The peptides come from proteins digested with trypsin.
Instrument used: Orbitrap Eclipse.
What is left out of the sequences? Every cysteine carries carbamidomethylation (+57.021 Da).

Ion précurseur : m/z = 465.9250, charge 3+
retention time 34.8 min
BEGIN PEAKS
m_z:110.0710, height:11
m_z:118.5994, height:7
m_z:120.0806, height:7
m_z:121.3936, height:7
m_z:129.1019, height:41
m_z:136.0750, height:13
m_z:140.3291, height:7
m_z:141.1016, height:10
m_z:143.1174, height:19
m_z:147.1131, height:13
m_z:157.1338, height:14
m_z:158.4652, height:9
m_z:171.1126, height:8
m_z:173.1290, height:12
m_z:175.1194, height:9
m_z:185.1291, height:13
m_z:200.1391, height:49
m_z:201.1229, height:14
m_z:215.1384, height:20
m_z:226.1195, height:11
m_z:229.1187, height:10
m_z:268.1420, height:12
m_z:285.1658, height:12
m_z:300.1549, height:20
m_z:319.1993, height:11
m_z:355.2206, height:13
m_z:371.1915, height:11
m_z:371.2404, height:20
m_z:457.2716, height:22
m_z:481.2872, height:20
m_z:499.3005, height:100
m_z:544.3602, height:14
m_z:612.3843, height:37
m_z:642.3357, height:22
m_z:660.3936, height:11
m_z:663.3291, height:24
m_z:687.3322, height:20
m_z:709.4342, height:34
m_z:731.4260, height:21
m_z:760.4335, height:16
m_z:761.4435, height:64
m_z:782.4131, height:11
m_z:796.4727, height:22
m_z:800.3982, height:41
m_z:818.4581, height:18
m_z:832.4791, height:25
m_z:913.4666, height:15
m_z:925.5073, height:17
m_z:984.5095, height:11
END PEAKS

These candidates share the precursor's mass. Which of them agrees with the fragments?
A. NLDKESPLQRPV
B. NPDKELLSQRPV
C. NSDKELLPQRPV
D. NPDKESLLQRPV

A, which is NLDKESPLQRPV. b and y ions matched: 9 for A, 3 for B, 6 for C and 4 for D.

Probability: 99%
Assignments:
  200.1391 a2
  215.1384 y2
  355.2206 y6^2+
  371.2404 y3
  481.2872 y4-H2O
  499.3005 y4
  612.3843 y5
  687.3322 b6
  709.4342 y6
  796.4727 y7
  925.5073 y8